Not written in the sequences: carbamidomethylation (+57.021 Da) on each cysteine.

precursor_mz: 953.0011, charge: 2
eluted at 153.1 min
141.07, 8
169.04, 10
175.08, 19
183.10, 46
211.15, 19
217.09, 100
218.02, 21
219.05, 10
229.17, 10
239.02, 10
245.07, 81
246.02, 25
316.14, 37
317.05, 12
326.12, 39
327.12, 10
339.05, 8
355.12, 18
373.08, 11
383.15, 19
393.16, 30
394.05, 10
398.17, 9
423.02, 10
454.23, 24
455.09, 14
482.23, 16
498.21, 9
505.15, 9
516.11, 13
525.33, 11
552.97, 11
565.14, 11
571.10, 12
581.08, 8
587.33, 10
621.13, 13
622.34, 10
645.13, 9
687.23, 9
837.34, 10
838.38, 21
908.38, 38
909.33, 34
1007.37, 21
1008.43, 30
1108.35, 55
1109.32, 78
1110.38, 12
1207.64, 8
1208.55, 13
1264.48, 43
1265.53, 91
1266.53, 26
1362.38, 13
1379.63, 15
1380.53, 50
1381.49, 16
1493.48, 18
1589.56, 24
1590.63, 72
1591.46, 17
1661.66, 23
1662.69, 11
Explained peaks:
175.08  y1 +R
393.16  y3 +AF
621.13  y5 +VE
837.34  y7 +SE
908.38  y8 +A
1007.37  y9 +V
1108.35  y10 +T
1207.64  y11 +V
1264.48  y12 +G
1379.63  y13 +D
245.07  b2 +PF
316.14  b3 +A
505.15  y4-NH3
217.09  a2
498.21  a5
394.05  y3 isotope
Sequences that fit:
1) PFAPLDGVTVASEVEAFR [0.99]
Modifications: none | Theoretical neutral mass: 1903.9680 Da | Share of listed intensity explained: 33% | Bonds covered: 12 of 17 | Protein match: Putative major head protein (ORF122, F1D1E5) | Precursor neutral mass: 1903.988 Da | Termini: one end was not made by the enzyme | Stretches of unproven order: P1-F2, P4-L5, S12-E13, V14-E15, A16-F17

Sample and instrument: Species in the dataset: Vibrio cholerae O1 biovar El Tor str. N16961 and Vibrio phage ICP1_2006_E. Experimental condition: strain: ICP1_2006_Dha_E deltaCRISPR deltacas2-3; material: purified ICP1 virions; genotype: PLE-negative host; treatment: infection with ICP1_2006_Dha_E deltaCRISPR deltacas2-3 at MOI 2.5. Digestion was done with trypsin. Tandem mass spectra were obtained on Orbitrap Fusion Lumos by means of HCD fragmentation. Fragments were measured at unit resolution, so match them within 0.5 m/z.